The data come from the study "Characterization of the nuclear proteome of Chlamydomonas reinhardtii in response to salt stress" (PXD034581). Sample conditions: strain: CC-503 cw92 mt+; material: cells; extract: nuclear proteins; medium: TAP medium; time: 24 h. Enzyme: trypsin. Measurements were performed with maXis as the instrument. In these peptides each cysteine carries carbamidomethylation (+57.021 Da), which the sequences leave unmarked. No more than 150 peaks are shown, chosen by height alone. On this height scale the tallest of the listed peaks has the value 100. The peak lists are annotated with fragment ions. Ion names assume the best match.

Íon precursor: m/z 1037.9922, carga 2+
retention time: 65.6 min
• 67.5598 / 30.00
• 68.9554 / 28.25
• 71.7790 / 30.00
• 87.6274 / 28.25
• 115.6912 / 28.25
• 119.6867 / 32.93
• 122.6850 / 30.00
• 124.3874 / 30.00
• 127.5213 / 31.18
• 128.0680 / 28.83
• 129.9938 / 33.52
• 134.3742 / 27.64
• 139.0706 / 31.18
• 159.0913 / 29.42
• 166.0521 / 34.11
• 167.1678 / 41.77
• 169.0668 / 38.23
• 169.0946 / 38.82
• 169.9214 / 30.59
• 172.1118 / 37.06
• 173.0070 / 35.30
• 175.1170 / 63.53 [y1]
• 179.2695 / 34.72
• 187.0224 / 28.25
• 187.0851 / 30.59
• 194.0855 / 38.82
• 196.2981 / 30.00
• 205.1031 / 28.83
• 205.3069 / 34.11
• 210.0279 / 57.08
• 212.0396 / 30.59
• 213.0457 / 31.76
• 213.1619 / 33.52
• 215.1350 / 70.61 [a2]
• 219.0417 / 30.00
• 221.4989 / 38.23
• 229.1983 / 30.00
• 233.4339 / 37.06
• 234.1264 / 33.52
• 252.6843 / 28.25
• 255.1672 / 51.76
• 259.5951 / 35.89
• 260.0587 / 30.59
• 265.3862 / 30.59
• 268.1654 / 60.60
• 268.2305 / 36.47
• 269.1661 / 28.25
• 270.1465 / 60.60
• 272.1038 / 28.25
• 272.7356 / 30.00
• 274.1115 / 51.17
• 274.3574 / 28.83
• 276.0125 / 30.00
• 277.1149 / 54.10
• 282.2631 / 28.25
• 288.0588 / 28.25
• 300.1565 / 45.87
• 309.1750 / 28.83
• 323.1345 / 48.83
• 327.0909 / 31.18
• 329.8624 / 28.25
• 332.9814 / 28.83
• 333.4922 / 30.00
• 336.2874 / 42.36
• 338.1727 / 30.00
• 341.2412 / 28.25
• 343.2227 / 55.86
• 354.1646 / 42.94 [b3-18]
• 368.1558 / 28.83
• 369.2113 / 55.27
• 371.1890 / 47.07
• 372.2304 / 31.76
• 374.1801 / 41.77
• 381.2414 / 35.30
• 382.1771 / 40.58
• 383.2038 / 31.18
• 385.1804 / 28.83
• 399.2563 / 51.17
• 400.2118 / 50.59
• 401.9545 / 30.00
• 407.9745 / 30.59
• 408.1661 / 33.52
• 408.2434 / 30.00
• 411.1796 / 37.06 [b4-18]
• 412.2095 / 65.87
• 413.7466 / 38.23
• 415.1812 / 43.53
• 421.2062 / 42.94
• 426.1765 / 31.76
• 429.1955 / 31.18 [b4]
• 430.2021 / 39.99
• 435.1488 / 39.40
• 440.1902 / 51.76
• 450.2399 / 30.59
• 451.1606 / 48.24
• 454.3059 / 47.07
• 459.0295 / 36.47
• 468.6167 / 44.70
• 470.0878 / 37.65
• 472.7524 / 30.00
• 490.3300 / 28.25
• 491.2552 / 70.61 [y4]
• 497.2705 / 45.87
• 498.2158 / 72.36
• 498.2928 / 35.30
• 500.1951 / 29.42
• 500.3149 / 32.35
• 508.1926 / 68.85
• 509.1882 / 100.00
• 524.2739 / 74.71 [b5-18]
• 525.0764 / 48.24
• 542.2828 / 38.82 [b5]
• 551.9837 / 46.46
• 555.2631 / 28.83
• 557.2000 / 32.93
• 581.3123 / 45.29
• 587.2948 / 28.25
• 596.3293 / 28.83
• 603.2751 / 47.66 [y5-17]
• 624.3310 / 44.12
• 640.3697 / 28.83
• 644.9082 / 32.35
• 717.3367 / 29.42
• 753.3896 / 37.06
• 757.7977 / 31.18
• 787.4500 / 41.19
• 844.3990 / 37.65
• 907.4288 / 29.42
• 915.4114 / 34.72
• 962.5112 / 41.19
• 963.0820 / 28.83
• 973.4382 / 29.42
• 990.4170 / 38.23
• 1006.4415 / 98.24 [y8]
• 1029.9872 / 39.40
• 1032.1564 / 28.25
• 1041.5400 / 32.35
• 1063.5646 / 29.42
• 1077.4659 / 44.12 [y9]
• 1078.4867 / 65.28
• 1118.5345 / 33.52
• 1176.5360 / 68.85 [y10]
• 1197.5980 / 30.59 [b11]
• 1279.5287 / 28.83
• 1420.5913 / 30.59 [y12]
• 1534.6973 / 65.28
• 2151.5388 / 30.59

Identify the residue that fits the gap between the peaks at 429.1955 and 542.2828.
The gap comes to 113.0873. The residue that fits is leucine or isoleucine (L/I), residue mass 113.0841.

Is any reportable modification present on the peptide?
No, there is none to report.

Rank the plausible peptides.
ELEGILDEVAQEEETSQR, probability 99%

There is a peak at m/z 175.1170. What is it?
m/z 175.1170: y1, the last residue (R), charge 1+.

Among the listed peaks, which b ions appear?
b4, b5 and b11.